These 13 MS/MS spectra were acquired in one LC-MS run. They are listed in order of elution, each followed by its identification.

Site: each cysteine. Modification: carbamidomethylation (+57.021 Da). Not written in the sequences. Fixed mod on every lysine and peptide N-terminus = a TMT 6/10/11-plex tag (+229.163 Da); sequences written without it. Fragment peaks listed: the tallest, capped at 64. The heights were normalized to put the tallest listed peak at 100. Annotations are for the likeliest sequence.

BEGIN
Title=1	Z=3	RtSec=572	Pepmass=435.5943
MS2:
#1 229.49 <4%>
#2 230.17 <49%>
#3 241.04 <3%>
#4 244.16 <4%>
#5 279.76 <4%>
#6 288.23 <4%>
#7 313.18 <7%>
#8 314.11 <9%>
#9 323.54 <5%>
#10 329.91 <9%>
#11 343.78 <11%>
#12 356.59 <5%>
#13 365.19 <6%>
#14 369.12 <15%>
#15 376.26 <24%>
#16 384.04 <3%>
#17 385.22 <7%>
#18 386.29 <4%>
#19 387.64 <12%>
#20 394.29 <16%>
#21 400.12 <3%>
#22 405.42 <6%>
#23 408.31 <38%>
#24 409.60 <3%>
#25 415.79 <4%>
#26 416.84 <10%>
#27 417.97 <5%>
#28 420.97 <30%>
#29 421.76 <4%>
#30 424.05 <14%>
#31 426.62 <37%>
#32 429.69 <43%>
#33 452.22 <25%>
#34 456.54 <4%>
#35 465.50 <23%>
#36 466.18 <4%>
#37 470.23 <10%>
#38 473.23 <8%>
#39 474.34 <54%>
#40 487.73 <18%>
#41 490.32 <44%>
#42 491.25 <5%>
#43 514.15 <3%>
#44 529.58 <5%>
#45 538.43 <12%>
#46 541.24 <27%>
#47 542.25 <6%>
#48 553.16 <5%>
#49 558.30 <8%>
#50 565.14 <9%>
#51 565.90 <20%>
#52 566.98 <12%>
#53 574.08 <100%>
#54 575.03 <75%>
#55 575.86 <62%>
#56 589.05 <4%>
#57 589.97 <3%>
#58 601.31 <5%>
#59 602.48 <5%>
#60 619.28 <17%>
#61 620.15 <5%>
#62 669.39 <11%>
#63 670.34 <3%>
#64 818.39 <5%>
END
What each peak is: 376.26: y1, 490.32: y2, 619.28: y3, 818.39: y5, 558.30: b3, 343.78: b4++, 408.31: b5++, 465.50: b6++, 601.31: y3-H2O, 470.23: b2-NH3, 541.24: b3-NH3, 429.69: precursor-H2O+++, 491.25: y2 13C, 542.25: b3-NH3 13C, 620.15: y3 13C
Proposed sequence: RTAQENK (confidence 99%)

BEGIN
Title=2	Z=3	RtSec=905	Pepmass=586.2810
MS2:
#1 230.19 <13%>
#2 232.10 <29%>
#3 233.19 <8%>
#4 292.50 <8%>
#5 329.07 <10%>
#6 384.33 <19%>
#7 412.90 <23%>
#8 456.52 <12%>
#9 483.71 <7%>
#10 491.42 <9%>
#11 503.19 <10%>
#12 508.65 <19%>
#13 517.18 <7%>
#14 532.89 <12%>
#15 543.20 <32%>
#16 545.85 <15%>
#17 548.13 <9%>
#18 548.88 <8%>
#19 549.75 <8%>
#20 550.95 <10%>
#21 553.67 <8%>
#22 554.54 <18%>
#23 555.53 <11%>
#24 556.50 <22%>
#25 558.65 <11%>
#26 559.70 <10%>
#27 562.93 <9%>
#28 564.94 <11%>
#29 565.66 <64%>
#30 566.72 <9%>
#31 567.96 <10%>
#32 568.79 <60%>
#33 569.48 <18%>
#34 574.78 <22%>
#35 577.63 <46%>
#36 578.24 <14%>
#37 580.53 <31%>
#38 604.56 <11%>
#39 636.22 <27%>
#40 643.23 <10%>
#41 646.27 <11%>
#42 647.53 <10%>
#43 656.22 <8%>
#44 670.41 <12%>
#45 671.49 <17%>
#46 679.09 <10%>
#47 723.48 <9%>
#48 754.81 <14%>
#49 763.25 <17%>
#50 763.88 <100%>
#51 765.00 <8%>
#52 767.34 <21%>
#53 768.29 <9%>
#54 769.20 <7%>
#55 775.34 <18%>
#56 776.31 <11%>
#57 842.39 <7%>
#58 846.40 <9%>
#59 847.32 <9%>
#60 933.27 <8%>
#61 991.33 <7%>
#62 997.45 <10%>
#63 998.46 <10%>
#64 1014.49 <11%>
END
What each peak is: 232.10: y2, 670.41: y6, 767.34: y7, 384.33: y7++, 412.90: y8++, 456.52: y9++, 556.50: y11++, 671.49: y13++, 517.18: b3, 646.27: b4, 775.34: b5, 846.40: b6, 933.27: b7, 656.22: b11++, 763.25: b13++, 580.53: precursor-H2O+++, 768.29: y7 13C, 776.31: b5 13C
Proposed sequence: EGTEEASGPSHVDGR (confidence 99%)

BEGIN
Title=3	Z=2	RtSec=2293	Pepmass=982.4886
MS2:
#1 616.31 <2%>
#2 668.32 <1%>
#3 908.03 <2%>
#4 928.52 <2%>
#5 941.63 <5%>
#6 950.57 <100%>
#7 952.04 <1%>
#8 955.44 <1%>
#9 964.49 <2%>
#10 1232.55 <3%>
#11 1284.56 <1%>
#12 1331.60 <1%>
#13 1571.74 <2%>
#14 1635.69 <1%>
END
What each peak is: 1232.55: y13, 1635.69: b14
Proposed sequence: M(ox)QQVGGSGQTESSLPGR (confidence 90%)

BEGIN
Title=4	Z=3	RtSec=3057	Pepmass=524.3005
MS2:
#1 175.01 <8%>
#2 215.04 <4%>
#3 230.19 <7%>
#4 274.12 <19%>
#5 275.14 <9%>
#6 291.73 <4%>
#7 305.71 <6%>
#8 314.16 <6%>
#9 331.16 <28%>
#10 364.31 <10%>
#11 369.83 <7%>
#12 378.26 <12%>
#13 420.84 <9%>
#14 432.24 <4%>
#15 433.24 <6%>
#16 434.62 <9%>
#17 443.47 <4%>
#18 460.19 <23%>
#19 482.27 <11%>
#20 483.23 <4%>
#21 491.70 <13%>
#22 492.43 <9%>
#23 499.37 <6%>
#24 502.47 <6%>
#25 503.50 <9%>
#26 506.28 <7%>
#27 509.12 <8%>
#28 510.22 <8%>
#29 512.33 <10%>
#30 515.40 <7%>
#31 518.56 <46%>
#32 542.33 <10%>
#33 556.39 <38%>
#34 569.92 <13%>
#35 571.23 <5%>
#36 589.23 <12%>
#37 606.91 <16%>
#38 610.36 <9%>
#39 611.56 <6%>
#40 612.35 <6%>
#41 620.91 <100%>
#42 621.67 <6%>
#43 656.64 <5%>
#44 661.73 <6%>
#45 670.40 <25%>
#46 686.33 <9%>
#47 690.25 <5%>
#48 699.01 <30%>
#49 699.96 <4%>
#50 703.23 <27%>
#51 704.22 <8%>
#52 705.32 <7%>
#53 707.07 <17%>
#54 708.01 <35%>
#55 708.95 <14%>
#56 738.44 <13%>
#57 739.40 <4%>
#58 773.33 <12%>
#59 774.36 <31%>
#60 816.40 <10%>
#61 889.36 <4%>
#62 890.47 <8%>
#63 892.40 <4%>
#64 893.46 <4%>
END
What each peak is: 175.01: y1, 331.16: y3, 460.19: y4, 589.23: y5, 703.23: y6, 816.40: y7, 499.37: b2, 378.26: b4++, 434.62: b5++, 491.70: b6++, 556.39: b7++, 620.91: b8++, 670.40: b9++, 699.01: b10++, 215.04: y2-NH3, 571.23: y5-H2O, 482.27: b2-NH3, 610.36: b3-NH3, 738.44: b4-NH3, 518.56: precursor-H2O+++, 483.23: b2-NH3 13C, 704.22: y6 13C, 739.40: b4-NH3 13C
Proposed sequence: RIQQLNEEVGR (confidence 99%)

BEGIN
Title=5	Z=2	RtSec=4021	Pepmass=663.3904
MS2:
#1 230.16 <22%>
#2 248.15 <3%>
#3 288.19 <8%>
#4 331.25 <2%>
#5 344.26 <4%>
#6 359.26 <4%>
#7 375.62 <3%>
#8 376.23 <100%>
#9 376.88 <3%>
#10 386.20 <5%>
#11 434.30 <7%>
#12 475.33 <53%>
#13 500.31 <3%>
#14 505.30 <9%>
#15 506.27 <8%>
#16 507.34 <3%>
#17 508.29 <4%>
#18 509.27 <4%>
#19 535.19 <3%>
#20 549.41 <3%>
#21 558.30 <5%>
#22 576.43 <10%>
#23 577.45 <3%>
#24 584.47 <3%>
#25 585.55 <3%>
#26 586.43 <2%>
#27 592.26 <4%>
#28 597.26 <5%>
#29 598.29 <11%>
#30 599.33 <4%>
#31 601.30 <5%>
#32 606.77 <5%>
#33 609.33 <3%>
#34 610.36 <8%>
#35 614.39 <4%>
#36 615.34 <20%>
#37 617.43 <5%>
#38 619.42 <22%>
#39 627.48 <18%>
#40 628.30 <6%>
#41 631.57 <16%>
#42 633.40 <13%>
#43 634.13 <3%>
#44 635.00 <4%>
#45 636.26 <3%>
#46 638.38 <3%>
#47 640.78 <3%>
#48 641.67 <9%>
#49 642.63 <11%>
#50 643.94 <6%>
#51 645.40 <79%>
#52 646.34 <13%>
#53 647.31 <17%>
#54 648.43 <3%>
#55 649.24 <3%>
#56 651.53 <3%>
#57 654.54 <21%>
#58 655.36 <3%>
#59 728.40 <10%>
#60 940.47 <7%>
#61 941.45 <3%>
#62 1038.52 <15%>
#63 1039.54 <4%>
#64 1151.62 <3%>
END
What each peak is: 288.19: y2, 615.34: y5, 728.40: y6, 940.47: y8, 386.20: b1, 598.29: b3, 1038.52: b7, 1151.62: b8, 576.43: b8++, 597.26: y5-H2O, 654.54: precursor-H2O++, 599.33: b3 13C, 941.45: y8 13C, 1039.54: b7 13C
Proposed sequence: RPDITPELR (confidence 90%)

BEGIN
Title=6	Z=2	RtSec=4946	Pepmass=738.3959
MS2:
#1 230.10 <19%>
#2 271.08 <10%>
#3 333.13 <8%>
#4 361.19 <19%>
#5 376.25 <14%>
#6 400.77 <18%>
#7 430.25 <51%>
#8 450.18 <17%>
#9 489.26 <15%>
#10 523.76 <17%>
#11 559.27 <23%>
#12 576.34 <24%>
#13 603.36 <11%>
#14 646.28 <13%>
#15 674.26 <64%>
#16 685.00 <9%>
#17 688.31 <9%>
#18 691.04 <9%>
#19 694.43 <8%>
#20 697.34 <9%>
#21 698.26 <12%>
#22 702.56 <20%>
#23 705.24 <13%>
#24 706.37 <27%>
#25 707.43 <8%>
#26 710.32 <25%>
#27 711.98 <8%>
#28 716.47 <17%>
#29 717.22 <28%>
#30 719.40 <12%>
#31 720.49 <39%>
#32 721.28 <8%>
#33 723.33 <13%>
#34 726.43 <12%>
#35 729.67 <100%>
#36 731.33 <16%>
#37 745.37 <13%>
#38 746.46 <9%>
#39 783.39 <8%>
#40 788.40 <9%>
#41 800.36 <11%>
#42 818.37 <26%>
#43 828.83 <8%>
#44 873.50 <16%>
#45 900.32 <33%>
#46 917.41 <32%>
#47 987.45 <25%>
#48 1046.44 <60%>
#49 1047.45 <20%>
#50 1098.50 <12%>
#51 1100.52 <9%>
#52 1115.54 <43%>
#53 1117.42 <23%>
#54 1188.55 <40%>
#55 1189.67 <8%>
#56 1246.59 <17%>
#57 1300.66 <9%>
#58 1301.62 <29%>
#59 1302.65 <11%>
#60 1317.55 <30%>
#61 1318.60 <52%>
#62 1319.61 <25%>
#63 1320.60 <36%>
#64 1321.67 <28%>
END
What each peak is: 430.25: y4, 559.27: y5, 745.37: y7, 873.50: y8, 987.45: y9, 1115.54: y10, 361.19: b1, 489.26: b2, 603.36: b3, 731.33: b4, 818.37: b5, 917.41: b6, 1046.44: b7, 1117.42: b8, 1188.55: b9, 1301.62: b10, 1098.50: y10-NH3, 800.36: b5-H2O, 1100.52: b8-NH3, 333.13: a1, 271.08: y2-NH3 or y5-H2O++, 729.67: precursor-H2O++, 1047.45: b7 13C, 1189.67: b9 13C, 1302.65: b10 13C
Proposed sequence: MQNQSVEAALR (confidence 99%)

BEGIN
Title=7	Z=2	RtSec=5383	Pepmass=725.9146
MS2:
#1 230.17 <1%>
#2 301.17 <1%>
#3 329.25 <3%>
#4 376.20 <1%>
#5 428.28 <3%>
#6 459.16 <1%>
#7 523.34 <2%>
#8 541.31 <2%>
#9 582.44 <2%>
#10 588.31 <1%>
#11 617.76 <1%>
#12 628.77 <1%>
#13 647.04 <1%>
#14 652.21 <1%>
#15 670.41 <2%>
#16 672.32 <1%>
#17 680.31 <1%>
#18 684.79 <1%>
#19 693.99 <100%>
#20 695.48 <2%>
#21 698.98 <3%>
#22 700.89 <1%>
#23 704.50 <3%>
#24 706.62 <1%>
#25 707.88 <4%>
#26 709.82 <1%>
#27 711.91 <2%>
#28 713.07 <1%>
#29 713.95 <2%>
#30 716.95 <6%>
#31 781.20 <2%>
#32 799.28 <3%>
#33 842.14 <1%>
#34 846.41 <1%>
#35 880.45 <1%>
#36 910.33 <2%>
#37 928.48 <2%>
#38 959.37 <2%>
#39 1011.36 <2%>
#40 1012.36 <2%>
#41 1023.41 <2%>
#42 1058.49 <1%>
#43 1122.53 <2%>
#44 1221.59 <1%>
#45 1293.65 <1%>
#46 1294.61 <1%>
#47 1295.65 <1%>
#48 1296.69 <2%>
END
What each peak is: 910.33: y5, 1122.53: y7, 329.25: b1, 428.28: b2, 670.41: b4, 799.28: b5, 716.95: precursor-H2O++
Proposed sequence: VVIEEEM(ox)K (confidence 90%)

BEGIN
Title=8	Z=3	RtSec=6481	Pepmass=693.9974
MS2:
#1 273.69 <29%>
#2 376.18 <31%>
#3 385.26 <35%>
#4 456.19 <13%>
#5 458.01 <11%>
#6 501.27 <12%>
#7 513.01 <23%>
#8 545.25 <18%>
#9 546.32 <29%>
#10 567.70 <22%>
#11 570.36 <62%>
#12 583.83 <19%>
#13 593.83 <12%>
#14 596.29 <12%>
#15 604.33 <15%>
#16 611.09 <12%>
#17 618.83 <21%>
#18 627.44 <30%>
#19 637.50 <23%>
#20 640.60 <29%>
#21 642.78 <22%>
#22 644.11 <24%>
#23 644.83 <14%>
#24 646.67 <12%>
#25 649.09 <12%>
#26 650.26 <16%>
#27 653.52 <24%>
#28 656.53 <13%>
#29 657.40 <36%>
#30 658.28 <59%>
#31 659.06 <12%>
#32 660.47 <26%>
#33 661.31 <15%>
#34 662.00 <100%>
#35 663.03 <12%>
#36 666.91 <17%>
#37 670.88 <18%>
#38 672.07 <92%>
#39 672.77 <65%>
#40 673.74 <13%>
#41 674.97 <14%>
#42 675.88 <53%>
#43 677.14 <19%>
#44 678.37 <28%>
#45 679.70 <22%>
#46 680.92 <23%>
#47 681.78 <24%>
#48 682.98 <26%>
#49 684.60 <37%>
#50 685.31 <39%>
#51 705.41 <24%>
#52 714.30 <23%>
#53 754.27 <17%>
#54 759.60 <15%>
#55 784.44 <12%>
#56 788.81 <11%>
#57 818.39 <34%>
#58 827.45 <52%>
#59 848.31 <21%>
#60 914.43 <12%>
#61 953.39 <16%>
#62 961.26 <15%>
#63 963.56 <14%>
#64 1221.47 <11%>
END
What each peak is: 385.26: y3, 545.25: y4, 660.47: y5, 583.83: y9++, 627.44: y10++, 501.27: b3, 657.40: b5, 714.30: b6, 827.45: b7, 914.43: b8, 458.01: b8++, 1221.47: b10, 848.31: b14++, 953.39: b16++, 759.60: b13-H2O++
Proposed sequence: DGVGVGISCM(ox)AQDCPLR (confidence 99%)

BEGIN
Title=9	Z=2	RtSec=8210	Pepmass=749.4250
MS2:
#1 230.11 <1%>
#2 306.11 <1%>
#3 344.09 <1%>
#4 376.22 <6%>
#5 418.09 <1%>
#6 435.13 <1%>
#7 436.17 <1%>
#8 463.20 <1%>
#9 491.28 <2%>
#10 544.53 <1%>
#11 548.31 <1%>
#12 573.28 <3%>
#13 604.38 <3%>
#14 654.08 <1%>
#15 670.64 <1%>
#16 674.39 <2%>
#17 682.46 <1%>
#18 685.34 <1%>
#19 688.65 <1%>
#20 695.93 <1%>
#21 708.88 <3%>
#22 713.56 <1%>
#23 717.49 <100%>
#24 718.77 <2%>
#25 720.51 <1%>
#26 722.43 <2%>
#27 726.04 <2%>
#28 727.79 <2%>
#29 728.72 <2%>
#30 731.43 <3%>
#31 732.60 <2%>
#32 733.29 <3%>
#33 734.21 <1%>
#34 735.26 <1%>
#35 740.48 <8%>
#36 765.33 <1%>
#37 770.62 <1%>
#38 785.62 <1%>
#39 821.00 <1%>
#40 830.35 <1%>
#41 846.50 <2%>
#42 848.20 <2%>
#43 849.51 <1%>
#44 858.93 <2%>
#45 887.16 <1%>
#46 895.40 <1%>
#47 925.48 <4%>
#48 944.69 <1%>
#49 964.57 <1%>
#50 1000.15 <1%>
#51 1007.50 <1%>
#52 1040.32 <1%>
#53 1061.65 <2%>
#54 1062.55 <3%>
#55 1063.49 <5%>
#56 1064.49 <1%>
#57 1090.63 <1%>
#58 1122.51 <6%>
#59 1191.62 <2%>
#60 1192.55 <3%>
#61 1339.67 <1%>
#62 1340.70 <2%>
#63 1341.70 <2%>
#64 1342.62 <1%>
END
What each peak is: 376.22: y1, 604.38: b3, 733.29: b4, 1122.51: b7, 740.48: precursor-H2O++, 734.21: b4 13C
Proposed sequence: NFIELM(ox)EK (confidence 90%)

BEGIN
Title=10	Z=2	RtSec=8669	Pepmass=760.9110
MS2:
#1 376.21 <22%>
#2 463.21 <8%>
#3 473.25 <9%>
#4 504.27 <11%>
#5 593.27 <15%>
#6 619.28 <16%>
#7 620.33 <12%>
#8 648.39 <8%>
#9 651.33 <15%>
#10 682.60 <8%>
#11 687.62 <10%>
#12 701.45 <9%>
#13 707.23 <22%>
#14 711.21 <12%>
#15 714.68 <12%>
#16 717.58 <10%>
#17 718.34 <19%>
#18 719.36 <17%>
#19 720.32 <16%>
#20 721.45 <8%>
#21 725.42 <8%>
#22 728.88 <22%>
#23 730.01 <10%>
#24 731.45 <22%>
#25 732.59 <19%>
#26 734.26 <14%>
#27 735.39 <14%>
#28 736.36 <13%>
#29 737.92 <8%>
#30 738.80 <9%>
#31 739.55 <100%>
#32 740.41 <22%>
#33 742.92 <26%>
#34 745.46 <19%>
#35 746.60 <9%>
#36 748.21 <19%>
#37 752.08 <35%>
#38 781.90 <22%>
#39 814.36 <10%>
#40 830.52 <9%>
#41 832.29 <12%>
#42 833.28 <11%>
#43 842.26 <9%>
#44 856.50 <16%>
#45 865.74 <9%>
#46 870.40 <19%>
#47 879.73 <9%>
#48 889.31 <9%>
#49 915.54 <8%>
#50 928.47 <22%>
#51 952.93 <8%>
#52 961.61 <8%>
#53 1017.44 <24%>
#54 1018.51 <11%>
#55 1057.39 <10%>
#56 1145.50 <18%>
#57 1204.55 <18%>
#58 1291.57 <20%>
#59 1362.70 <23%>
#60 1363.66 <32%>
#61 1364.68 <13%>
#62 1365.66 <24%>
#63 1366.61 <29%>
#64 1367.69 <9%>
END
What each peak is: 376.21: y1, 504.27: y2, 651.33: y3, 814.36: y4, 928.47: y5, 1057.39: y6, 1204.55: y7, 593.27: b3, 707.23: b4, 870.40: b5, 1017.44: b6, 1145.50: b7, 752.08: precursor-H2O++, 1018.51: b6 13C
Proposed sequence: SFENYFQK (confidence 99%)

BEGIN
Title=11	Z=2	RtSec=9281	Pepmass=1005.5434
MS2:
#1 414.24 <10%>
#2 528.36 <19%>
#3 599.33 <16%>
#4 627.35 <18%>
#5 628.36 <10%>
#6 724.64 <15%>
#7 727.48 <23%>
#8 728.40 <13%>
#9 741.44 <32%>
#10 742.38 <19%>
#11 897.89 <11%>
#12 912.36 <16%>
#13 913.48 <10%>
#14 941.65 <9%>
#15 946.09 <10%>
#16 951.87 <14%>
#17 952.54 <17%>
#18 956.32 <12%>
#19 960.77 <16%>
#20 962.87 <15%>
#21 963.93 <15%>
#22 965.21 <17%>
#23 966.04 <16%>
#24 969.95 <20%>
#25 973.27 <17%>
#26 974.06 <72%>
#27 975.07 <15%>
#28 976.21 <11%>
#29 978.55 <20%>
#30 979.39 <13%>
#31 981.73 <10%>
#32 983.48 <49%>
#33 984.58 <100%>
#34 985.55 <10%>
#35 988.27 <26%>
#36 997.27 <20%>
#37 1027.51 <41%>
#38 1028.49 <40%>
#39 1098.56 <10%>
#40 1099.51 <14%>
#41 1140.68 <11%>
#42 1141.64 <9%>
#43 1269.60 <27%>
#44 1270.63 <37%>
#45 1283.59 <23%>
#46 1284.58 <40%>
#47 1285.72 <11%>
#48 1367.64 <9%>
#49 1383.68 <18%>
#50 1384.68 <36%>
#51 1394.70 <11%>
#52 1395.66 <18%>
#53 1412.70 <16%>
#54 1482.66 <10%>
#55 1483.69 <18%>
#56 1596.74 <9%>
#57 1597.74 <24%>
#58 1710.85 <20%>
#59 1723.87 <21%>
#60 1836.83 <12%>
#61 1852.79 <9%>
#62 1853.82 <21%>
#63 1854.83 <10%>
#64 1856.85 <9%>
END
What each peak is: 627.35: y5, 741.44: y6, 983.48: y8, 1098.56: y9, 1283.59: y11, 1482.66: y13, 1596.74: y14, 414.24: b2, 528.36: b3, 599.33: b4, 727.48: b5, 912.36: b7, 1027.51: b8, 1140.68: b9, 1269.60: b10, 1383.68: b11, 1394.70: y12-NH3, 628.36: y5 13C, 728.40: b5 13C, 742.38: y6 13C, 913.48: b7 13C, 1141.64: b9 13C
Proposed sequence: ALNAQGQDLENPLELR (confidence 99%)

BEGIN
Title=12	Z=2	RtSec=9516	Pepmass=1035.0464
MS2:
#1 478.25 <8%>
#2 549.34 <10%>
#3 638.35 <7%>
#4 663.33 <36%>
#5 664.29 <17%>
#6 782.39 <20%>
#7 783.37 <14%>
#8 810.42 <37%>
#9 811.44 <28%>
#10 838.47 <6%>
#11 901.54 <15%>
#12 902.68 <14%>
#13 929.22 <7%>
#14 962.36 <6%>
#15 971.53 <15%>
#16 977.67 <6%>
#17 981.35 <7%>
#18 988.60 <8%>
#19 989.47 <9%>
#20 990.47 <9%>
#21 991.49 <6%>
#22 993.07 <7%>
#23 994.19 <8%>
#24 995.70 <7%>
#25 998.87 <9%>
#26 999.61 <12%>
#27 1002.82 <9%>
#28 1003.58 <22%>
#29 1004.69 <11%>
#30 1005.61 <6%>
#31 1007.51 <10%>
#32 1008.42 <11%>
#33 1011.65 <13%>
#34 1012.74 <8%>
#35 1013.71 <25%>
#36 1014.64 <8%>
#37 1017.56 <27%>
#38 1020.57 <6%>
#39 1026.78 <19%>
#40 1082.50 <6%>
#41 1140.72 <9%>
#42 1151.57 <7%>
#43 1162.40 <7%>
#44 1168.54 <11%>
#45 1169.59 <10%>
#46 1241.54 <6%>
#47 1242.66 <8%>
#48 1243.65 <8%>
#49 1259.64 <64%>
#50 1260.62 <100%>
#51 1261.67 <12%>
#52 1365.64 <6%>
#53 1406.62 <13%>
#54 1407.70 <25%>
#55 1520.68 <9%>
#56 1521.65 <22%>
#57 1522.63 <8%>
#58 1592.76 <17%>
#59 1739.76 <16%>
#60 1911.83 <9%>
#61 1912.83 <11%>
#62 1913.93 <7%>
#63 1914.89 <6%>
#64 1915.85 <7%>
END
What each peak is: 901.54: y9, 988.60: y10, 1259.64: y13, 1406.62: y14, 1520.68: y15, 478.25: b2, 549.34: b3, 663.33: b4, 810.42: b5, 1168.54: b9, 971.53: y10-NH3, 1241.54: y13-H2O, 1242.66: y13-NH3, 1151.57: b9-NH3, 1592.76: b14-NH3, 782.39: a5, 1026.78: precursor-NH3++, 664.29: b4 13C, 1169.59: b9 13C, 1243.65: y13-NH3 13C
Proposed sequence: TFANFPSSSPVSASTLAR (confidence 99%)

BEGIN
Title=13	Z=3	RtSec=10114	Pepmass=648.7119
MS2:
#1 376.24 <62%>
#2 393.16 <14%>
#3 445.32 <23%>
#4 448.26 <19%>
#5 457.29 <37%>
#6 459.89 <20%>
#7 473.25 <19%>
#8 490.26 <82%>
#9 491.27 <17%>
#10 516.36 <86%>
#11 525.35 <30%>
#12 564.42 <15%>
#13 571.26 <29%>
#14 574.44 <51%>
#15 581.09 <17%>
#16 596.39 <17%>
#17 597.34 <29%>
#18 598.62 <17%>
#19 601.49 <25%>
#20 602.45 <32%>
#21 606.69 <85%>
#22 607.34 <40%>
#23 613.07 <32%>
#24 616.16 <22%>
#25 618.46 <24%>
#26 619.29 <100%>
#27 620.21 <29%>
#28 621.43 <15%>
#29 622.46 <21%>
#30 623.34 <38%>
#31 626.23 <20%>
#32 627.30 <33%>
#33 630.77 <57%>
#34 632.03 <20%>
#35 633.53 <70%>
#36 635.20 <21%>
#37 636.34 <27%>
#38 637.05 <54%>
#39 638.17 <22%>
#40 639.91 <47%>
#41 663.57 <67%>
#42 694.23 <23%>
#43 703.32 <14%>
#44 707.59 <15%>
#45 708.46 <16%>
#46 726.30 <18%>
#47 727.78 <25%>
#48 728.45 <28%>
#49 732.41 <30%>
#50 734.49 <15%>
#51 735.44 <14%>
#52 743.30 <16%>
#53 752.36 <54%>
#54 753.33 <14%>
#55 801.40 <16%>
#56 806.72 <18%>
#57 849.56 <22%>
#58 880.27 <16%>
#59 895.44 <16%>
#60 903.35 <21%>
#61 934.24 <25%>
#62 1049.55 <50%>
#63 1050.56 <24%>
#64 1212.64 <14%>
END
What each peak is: 376.24: y1, 490.26: y2, 619.29: y3, 732.41: y4, 895.44: y5, 448.26: y5++, 597.34: y8++, 801.40: y12++, 457.29: b2, 752.36: b5, 849.56: b6, 1049.55: b8, 525.35: b8++, 1212.64: b9, 606.69: b9++, 663.57: b10++, 727.78: b11++, 473.25: y2-NH3, 459.89: b7-H2O++, 516.36: b8-H2O++, 491.27: y2 13C, 620.21: y3 13C, 753.33: b5 13C, 1050.56: b8 13C
Proposed sequence: LNPPTPSIYLENK (confidence 99%)

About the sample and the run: This one is from Mus musculus. The peptides come from proteins digested with trypsin. Spectra were acquired by CID fragmentation; the instrument was Orbitrap Fusion Lumos. MS2 resolution: low (0.5 m/z tolerance).